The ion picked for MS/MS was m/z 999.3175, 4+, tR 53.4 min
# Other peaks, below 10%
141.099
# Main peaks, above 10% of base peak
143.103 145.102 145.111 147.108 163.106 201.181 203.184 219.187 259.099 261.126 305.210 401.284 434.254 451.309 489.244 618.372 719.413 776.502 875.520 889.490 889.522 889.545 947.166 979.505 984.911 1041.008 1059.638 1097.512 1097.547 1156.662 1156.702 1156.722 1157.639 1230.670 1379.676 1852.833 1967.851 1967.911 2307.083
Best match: [+304.2054]-EALTEMREDESEGADILLVK[+304.2054]PGLPYLDIIR (very likely, 90%)
PTMs: an iTRAQ 8-plex tag on the N-terminus and an iTRAQ 8-plex tag on K20
Monoisotopic mass: 3993.1594 Da
Mass error: +20.4 ppm
Intensity explained: 43%
Backbone bonds with an ion: 13 of 29
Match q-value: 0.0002
Precursor neutral mass: 3993.241 Da
Annotated peaks: whole tag = 305.210, y3+ = 401.284, b1+ = 434.254, b3+ = 618.372, b4+ = 719.413, y7+ = 889.522, b6+ = 979.505, y9+ = 1059.638, b17++ = 1097.512, y10+ = 1156.662, b9+ = 1379.676, b14+ = 1852.833, b15+ = 1967.851, b18+ = 2307.083

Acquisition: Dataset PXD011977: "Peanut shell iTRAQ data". Origin (species): Arachis hypogaea. Recorded for this sample: run type: fraction series; material: shell; extract: high-pH reversed-phase peptide fraction; itraq channels: mixed treatment conditions. The proteins were cleaved with trypsin. Measurements were performed with TripleTOF 5600 as the instrument.